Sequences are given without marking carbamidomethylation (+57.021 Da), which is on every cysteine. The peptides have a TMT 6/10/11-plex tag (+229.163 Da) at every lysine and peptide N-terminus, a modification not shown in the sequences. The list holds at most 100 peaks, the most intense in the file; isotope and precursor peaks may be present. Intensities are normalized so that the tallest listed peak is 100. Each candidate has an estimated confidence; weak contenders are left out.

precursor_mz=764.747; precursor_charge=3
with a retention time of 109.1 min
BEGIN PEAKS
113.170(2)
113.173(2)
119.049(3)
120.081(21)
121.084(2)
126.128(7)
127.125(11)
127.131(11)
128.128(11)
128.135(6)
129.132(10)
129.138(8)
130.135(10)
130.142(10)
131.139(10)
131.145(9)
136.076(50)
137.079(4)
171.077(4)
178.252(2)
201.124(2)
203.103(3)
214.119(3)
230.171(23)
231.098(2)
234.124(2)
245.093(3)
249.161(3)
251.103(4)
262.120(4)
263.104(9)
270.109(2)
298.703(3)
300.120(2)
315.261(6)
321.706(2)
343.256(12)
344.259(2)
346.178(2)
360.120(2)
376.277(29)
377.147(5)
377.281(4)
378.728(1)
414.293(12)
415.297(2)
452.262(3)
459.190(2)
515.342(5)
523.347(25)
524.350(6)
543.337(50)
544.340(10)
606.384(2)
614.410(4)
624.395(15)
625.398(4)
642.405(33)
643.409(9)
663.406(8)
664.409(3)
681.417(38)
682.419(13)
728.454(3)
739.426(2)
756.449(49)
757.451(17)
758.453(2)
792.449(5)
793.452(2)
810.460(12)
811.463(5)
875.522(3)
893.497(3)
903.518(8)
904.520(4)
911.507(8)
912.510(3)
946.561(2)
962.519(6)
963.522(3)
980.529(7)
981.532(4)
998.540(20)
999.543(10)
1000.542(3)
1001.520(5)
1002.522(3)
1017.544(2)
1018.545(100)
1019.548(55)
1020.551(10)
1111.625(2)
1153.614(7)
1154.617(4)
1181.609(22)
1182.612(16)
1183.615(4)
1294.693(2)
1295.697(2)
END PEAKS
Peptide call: IAEVNFDYISTEGTFK
P(correct): 99%
Runners-up: none
Cleavages seen: 15 of 15
Source protein: FMN-binding domain protein (Dhaf_3775, B8FRN1)
Protein positions: 69-84
Species: Desulfitobacterium hafniense
Residues the ladder does not order: none
What each peak is:
| m/z | ion |
|---|---|
| 376.277 | y1 |
| 523.347 | y2 |
| 624.395 | y3 |
| 681.417 | y4 |
| 810.460 | y5 |
| 911.507 | y6 |
| 998.540 | y7 |
| 1111.625 | y8 |
| 343.256 | b1 |
| 414.293 | b2 |
| 543.337 | b3 |
| 642.405 | b4 |
| 756.449 | b5 |
| 903.518 | b6 |
| 1018.545 | b7 |
| 1181.609 | b8 |
| 1294.693 | b9 |
| 606.384 | y3-H2O |
| 663.406 | y4-H2O |
| 792.449 | y5-H2O |
| 893.497 | y6-H2O |
| 980.529 | y7-H2O |
| 739.426 | b5-NH3 |
| 1001.520 | b7-NH3 |
| 315.261 | a1 |
| 515.342 | a3 |
| 614.410 | a4 |
| 728.454 | a5 |
| 875.522 | a6 |
| 1153.614 | a8 |
| 201.124 | internal-IS |
| 203.103 | internal-TE-CO |
| 214.119 | internal-VN |
| 231.098 | internal-TE |
| 234.124 | internal-NF-CO |
| 262.120 | internal-NF |
| 263.104 | internal-FD |
| 377.147 | internal-NFD |
| 120.081 | imm(F) |
| 136.076 | imm(Y) |
| 230.171 | cleaved tag |
| 126.128 | tag reporter |
| 127.125 | tag reporter |
| 127.131 | tag reporter |
| 128.128 | tag reporter |
| 128.135 | tag reporter |
| 129.132 | tag reporter |
| 129.138 | tag reporter |
| 130.135 | tag reporter |
| 130.142 | tag reporter |
| 131.139 | tag reporter |
| 131.145 | tag reporter |
| 121.084 | imm(F)+i |
| 137.079 | imm(Y)+i |
| 344.259 | b1+i |
| 377.281 | y1+i |
| 415.297 | b2+i |
| 524.350 | y2+i |
| 544.340 | b3+i |
| 625.398 | y3+i |
| 643.409 | b4+i |
| 664.409 | y4-H2O+i |
| 682.419 | y4+i |
| 757.451 | b5+i |
| 758.453 | b5+2i |
| 793.452 | y5-H2O+i |
| 811.463 | y5+i |
| 904.520 | b6+i |
| 912.510 | y6+i |
| 981.532 | y7-H2O+i |
| 999.543 | y7+i |
| 1000.542 | y7+2i |
| 1002.522 | b7-NH3+i |
| 1019.548 | b7+i |
| 1020.551 | b7+2i |
| 1154.617 | a8+i |
| 1182.612 | b8+i |
| 1183.615 | b8+2i |
| 1295.697 | b9+i |

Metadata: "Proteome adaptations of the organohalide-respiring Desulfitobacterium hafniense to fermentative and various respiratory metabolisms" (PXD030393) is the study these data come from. The sample derives from Desulfitobacterium hafniense DCB-2. Experimental condition: strain: DCB-2; material: cells; extract: OFF-Gel peptide fraction; fraction: 01. The sample was digested using trypsin. Instrument: Orbitrap Fusion Lumos, HCD.